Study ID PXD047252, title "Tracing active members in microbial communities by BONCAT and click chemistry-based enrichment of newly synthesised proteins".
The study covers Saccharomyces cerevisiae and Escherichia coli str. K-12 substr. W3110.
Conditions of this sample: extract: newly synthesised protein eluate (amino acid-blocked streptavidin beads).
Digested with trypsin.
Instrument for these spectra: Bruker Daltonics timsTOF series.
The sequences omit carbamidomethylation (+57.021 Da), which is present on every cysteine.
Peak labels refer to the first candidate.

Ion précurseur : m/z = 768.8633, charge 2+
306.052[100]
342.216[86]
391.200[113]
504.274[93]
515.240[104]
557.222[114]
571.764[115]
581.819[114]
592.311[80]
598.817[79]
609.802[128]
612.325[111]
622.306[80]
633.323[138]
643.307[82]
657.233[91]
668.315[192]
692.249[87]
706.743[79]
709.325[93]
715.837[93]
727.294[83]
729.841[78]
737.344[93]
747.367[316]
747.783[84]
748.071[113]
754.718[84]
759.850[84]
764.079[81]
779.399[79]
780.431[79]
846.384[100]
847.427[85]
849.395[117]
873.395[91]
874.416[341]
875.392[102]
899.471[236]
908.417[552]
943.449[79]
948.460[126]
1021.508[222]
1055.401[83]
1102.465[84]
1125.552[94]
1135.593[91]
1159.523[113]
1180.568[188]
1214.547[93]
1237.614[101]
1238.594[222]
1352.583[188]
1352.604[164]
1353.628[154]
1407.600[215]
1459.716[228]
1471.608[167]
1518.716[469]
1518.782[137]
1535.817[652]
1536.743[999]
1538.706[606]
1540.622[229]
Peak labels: 391.200 y3 +TDR; 504.274 y4 +I; 633.323 y5 +E; 747.367 y6 +N; 1180.568 y10; 1352.604 y12 +DG; 515.240 b6; 759.850 p-H2O++; 1536.743 p
Possible identities:
1. AIDGGTFQNEITDR (fairly confident, 90%)
Modified residues: none
Molecular formula: C64H101N19O25
Calculated monoisotopic mass: 1535.7216 Da
Error: -6.2 ppm
Share of listed intensity explained: 21%
Bond coverage: 7 of 13
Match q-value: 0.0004
Source protein: Alkyl hydroperoxide reductase subunit F (ahpF, P35340)
Location: 153-166
Protein's organism: Escherichia coli
Neutral mass: 1535.712 Da
Peptide ends: one end was not made by the enzyme
Order not fixed by the main ion series: A1-I2, D3-G4, G5-T6, F7-Q8, T12-R14